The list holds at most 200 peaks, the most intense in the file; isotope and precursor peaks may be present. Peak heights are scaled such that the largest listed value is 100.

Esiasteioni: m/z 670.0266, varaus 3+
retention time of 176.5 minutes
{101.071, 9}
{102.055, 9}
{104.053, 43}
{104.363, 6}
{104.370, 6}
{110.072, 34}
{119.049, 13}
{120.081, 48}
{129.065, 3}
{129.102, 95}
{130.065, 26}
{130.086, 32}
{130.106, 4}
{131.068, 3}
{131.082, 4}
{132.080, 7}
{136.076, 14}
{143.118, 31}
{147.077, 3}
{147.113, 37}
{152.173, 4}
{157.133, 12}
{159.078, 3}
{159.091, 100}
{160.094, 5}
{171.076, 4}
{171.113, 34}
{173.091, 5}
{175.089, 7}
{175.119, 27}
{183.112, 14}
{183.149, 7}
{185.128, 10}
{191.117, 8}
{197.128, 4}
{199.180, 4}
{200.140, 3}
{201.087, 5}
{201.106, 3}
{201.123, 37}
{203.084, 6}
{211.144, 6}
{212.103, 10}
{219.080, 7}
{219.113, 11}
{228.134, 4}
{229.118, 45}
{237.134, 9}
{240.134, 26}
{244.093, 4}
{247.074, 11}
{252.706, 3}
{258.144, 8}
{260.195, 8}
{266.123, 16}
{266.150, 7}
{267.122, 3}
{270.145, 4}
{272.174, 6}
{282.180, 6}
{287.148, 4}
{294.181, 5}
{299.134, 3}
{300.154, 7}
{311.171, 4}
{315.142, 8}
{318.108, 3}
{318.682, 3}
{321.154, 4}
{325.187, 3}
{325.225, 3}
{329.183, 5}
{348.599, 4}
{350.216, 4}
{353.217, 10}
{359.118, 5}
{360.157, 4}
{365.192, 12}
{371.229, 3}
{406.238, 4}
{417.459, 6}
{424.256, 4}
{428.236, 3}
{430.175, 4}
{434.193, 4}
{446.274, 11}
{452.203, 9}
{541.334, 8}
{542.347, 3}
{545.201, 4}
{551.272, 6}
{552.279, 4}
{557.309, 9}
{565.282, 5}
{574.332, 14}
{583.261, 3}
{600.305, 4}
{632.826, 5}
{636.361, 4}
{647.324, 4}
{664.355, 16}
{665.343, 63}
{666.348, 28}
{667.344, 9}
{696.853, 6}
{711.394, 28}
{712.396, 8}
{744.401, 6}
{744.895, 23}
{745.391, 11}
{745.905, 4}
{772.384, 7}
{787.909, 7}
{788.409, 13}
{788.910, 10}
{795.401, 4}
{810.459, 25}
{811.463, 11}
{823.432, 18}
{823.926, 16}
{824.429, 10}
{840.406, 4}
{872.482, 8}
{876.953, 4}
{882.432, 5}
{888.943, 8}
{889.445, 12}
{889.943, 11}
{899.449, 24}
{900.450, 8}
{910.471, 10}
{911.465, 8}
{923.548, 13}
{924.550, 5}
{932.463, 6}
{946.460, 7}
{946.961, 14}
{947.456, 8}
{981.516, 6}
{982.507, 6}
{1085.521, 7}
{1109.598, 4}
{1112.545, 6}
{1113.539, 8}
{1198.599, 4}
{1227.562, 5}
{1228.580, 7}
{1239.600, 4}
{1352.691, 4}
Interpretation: VAEKIDDQWIVHQWIK
ID confidence: confident
Competing matches: none close
Modified residues: none; Intensity explained: 41%; Bonds covered: 12 of 15; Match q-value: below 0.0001; Protein's organism: Bordetella bronchiseptica
Assignments: 101.071 is immonium Q; 102.055 is immonium E; 110.072 is immonium H; 129.102 is y1-H2O+; 130.086 is y1-NH3+; 130.106 is y1-H2O+ 13C; 143.118 is a2+; 147.113 is y1+; 159.091 is immonium W; 160.094 is immonium W 13C; 171.113 is b2+; 260.195 is y2+; 300.154 is b3+; 311.171 is internal-AEK-H2O; 329.183 is internal-AEK; 350.216 is internal-IVH; 353.217 is internal-EKI-H2O; 359.118 is internal-DDQ; 365.192 is internal-VHQ; 371.229 is internal-EKI; 446.274 is y3+; 452.203 is internal-HQW; 541.334 is b5+; 545.201 is internal-DDQW; 551.272 is internal-VHQW; 552.279 is internal-VHQW 13C; 557.309 is y4-NH3+; 565.282 is internal-HQWI; 574.332 is y4+; 664.355 is parent-NH3+++; 711.394 is y5+; 712.396 is y5+ 13C; 810.459 is y6+; 811.463 is y6+ 13C; 899.449 is b8+; 900.450 is b8+ 13C; 910.471 is y14-H2O++; 923.548 is y7+; 924.550 is y7+ 13C; 1085.521 is b9+; 1198.599 is b10+; 1352.691 is y10+

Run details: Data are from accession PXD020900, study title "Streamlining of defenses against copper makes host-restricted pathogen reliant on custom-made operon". The sample under study is from Bordetella bronchiseptica. Sample conditions: material: cells; medium: Stainer-Scholte medium. Proteolysis was carried out with trypsin. Measured on Q Exactive.